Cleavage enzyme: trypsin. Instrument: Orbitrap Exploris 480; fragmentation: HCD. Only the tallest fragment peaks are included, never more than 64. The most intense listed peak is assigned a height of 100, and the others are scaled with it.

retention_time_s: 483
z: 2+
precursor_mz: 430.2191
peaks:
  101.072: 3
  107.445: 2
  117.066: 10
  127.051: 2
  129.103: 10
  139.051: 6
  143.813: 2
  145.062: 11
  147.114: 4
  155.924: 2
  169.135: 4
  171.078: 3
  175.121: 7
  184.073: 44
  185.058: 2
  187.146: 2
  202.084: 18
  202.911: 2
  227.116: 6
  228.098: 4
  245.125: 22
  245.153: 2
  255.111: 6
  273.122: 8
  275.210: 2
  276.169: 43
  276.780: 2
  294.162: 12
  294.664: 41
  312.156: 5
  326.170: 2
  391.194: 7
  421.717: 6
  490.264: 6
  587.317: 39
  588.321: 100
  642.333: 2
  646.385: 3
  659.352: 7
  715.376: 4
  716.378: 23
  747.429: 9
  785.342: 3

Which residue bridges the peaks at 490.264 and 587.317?
Gap 97.053: proline (P), residue mass 97.053.

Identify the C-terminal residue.
Arginine (R).

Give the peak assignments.
175.121: y1; 276.169: y2; 391.194: y3; 490.264: y4; 587.317: y5; 294.162: y5 2+; 715.376: y7; 145.062: b2; 202.084: b3; 273.122: b4; 127.051: b2-H2O; 184.073: b3-H2O; 255.111: b4-H2O; 117.066: a2; 245.125: a4; 312.156: PVD internal

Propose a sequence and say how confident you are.
GSGAPVDTR (confident)

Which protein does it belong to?
NADH-quinone oxidoreductase subunit D (nuoD, A0A4P6HLG8, Solidesulfovibrio carbinolicus), residues 242 to 250.

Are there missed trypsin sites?
No, none.